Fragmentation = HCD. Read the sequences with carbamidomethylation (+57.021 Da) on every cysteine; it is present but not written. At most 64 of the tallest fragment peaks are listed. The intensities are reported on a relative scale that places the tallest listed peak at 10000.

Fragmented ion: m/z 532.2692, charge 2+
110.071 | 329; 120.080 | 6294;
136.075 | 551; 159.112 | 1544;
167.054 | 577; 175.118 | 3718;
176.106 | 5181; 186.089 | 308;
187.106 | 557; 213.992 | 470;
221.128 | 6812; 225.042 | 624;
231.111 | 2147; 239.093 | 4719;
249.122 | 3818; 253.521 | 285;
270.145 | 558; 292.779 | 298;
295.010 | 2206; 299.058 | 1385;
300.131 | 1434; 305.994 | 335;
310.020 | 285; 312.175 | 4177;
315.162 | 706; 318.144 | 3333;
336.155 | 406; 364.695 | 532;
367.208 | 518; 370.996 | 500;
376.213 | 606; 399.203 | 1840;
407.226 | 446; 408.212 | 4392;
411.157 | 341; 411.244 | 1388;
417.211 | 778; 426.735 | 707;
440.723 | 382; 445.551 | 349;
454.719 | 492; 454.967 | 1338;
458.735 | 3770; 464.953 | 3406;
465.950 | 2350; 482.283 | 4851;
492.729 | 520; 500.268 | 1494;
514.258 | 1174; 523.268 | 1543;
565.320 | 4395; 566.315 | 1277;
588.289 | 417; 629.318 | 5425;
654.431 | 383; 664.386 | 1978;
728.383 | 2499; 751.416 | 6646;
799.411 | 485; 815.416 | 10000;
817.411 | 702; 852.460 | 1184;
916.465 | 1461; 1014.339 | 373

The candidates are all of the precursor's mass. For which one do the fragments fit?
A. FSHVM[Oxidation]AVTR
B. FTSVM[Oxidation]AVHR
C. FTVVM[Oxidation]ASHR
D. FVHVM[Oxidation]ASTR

Choice B, FTSVM[Oxidation]AVHR.

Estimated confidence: 99%
Peak identities: 110.071 immonium H | 120.080 immonium F | 159.112 int(SV-CO) | 175.118 y1 | 187.106 int(SV) | 221.128 a2 | 231.111 b2-H2O | 249.122 b2 | 312.175 y2 | 315.162 y5²⁺ | 318.144 b3-H2O | 336.155 b3 | 364.695 y6²⁺ | 376.213 y7-CH4SO²⁺ | 399.203 y7-H2O²⁺ | 408.212 y7²⁺ | 411.244 y3 | 417.211 b4-H2O | 426.735 y8-CH4SO²⁺ | 458.735 y8²⁺ | 482.283 y4 | 500.268 precursor-CH4SO²⁺ | 523.268 precursor-H2O²⁺ | 565.320 y5-CH4SO | 629.318 y5 | 664.386 y6-CH4SO | 728.383 y6 | 751.416 y7-CH4SO | 815.416 y7 | 852.460 y8-CH4SO | 916.465 y8